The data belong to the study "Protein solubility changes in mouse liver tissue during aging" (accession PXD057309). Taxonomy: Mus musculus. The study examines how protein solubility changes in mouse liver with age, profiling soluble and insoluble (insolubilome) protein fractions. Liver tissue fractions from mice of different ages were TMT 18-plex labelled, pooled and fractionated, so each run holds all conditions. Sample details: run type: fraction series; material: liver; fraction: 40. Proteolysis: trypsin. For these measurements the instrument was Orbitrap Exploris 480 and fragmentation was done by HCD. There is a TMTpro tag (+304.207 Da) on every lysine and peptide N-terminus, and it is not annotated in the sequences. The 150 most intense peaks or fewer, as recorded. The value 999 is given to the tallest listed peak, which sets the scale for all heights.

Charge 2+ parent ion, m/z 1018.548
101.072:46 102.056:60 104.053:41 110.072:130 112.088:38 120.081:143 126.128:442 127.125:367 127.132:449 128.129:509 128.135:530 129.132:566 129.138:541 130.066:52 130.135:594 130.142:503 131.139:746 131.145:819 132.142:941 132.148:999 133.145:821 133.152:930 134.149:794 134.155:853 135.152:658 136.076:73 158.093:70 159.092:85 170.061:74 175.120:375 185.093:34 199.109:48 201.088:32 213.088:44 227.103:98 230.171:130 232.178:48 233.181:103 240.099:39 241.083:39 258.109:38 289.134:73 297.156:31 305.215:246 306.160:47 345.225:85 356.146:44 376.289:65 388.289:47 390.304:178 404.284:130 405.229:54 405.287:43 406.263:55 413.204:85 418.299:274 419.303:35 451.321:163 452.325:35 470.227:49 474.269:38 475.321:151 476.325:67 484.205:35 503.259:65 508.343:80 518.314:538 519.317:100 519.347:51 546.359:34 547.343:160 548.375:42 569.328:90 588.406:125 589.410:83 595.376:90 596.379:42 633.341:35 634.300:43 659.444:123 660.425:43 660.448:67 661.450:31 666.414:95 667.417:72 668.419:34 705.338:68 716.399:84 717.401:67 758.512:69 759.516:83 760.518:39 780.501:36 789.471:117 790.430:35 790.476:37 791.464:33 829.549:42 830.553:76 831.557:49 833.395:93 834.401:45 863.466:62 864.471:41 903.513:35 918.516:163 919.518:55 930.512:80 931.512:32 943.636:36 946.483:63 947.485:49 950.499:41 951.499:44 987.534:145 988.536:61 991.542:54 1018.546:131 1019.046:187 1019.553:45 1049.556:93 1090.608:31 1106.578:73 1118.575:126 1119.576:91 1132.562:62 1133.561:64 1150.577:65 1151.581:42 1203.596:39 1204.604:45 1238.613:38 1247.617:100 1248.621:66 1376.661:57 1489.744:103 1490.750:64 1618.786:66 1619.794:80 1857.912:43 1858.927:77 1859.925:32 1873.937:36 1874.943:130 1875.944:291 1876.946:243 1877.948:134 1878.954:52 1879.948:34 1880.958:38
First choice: IELEEMGPSLDLVMR - 99%
Modifications: only the fixed ones; Share of listed intensity explained: 73%; Bond coverage: 12 of 14; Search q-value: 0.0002; Source protein: Ribosome production factor 2 homolog (Rpf2, Q9JJ80); Residues: 212-226; Measured neutral mass: 2035.081 Da; Residues whose order the peaks leave open: P8-L10
Marked peaks: y1 = 175.120 | y2 = 306.160 | y3 = 405.229 | y4 = 518.314 | y5 = 633.341 | y8 = 930.512 | y9 = 987.534 | y10 = 1118.575 | y11 = 1247.617 | y12 = 1376.661 | y13 = 1489.744 | y14 = 1618.786 | b1 = 418.299 | b2 = 547.343 | b3 = 660.425 | b4 = 789.471 | b5 = 918.516 | b6 = 1049.556 | b7 = 1106.578 | y1-NH3 = 158.093 | y2-NH3 = 289.134 | a1 = 390.304 | a2 = 519.347 | parent^2+ = 1018.546 | internal PSLD = 413.204 | E immonium = 102.056 | M immonium = 104.053 | R-NH3 immonium = 112.088 | cleaved tag = 305.215 | reporter = 126.128 | reporter = 127.125 | reporter = 127.132 | reporter = 128.129 | reporter = 128.135 | reporter = 129.132 | reporter = 129.138 | reporter = 130.135 | reporter = 130.142 | reporter = 131.139 | reporter = 131.145 | reporter = 132.142 | reporter = 132.148 | reporter = 133.145 | reporter = 133.152 | reporter = 134.149 | reporter = 134.155 | reporter = 135.152 | b1 isotope = 419.303 | y4 isotope = 519.317 | b4 isotope = 790.476 | b5 isotope = 919.518 | y8 isotope = 931.512 | y9 isotope = 988.536 | parent^2+ isotope = 1019.046 | parent^2+ 2nd isotope = 1019.553 | y10 isotope = 1119.576 | y11 isotope = 1248.621 | y13 isotope = 1490.750 | y14 isotope = 1619.794
Looks chimeric with: VAIAVAINQAIASGK, charge 2, m/z 1017.64; its peaks: y1 = 451.321 | b2 = 475.321 | y2 = 508.343 | b3 = 588.406 | y3 = 595.376 | b4 = 659.444 | y4 = 666.414 | b5 = 758.512 | b6 = 829.549